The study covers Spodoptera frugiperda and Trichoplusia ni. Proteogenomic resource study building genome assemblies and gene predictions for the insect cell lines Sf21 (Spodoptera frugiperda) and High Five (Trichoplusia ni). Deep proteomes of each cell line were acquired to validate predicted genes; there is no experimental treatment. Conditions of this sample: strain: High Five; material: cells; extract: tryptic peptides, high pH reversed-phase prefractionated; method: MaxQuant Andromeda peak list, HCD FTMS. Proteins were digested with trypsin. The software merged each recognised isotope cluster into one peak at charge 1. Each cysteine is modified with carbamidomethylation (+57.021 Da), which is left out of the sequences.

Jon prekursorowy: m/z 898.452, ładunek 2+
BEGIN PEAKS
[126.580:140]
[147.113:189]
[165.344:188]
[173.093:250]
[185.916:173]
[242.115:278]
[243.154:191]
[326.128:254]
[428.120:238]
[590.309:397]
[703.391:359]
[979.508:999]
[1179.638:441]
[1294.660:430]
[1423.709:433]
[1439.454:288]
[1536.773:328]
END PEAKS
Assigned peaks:
- y1, 147.11
- y5, 590.31
- y6, 703.39
- y8, 979.51
- y10, 1179.64
- y11, 1294.66
- y12, 1423.71
- y13, 1536.77
- b2, 173.09
- b3-H2O, 242.12
Interpretation: TASLEN(deam)SLFELSENLK, 99%
Molecular formula: C78H126N18O30
Explained intensity: 74%
Cleavages seen: 9 of 15
Organism: Trichoplusia ni
Order not shown by the fragments: T1-A2, S7-L8, F9-E10, S12-L15